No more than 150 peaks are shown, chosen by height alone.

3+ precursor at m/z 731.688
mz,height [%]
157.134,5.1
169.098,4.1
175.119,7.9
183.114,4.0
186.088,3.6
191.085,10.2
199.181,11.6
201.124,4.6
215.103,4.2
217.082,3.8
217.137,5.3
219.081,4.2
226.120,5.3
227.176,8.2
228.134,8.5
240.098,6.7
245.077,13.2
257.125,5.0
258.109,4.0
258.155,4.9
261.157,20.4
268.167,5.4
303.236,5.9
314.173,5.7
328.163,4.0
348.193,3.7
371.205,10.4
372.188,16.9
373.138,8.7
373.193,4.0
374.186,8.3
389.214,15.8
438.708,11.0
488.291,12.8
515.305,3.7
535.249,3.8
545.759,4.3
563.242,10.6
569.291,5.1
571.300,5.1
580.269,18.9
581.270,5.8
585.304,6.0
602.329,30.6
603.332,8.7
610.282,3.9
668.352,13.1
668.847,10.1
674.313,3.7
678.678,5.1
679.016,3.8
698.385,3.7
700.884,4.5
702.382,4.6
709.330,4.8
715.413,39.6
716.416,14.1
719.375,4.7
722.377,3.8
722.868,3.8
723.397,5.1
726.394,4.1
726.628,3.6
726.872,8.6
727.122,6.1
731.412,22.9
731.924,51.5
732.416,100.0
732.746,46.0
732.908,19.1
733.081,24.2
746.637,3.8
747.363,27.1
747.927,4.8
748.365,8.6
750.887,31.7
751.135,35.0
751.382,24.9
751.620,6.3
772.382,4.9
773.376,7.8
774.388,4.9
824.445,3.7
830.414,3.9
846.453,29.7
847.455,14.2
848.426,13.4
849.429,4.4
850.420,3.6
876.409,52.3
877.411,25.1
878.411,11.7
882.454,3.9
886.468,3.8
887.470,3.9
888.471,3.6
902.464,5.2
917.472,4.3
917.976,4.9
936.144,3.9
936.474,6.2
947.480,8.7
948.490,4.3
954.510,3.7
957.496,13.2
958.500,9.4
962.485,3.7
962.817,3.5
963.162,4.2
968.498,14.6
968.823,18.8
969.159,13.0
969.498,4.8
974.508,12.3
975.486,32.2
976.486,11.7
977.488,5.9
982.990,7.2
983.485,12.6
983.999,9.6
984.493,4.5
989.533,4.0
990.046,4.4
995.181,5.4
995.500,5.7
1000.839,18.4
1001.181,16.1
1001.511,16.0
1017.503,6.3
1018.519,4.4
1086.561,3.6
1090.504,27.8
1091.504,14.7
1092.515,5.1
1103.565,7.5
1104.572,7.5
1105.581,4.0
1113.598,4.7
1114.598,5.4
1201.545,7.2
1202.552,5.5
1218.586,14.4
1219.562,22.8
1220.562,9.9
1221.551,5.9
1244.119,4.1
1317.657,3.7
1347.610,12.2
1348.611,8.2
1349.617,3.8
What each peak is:
261.157	y2
389.214	y3
488.291	y4
602.329	y5
715.413	y6
846.453	y7
974.508	y8
1103.565	y9
1218.586	y10
1317.657	y11
563.242	b5
747.363	b6
374.186	b6(2+)
876.409	b7
438.708	b7(2+)
975.486	b8
1090.504	b9
545.759	b9(2+)
1219.562	b10
610.282	b10(2+)
1347.610	b11
674.313	b11(2+)
371.205	y3-H2O
372.188	y3-NH3
585.304	y5-NH3
698.385	y6-NH3
957.496	y8-NH3
1201.545	b10-H2O
535.249	a5
719.375	a6
947.480	a8
191.085	internal-MS-CO
215.103	internal-VD
217.082	internal-DE-CO
219.081	internal-MS
228.134	internal-LN
240.098	internal-EQ-H2O
245.077	internal-DE
258.109	internal-EQ
314.173	internal-K(prop)E
373.138	internal-DEQ
373.193	internal-QML
603.332	y5 13C
716.416	y6 13C
748.365	b6 13C
847.455	y7 13C
877.411	b7 13C
878.411	b7 13C2
948.490	a8 13C
958.500	y8-NH3 13C
976.486	b8 13C
977.488	b8 13C2
1091.504	b9 13C
1092.515	b9 13C2
1104.572	y9 13C
1105.581	y9 13C2
1202.552	b10-H2O 13C
1220.562	b10 13C
1348.611	b11 13C
1349.617	b11 13C2
Assignment: GRMSMK(prop)EVDEQMLNVQNK - good
Mods: propionylation on K6
Calculated monoisotopic mass: 2192.0388 Da
Intensity explained: 45%
Measured neutral mass: 2192.042 Da
Order not shown by the fragments: G1-M5, N17-K18

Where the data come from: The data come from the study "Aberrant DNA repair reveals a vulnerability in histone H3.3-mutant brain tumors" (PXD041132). Sample origin: Homo sapiens. Experimental condition: strain: U2OS; material: cells (histone gel bands from total extract). Digest: trypsin. Mass spectrometer Q Exactive HF, fragmentation HCD.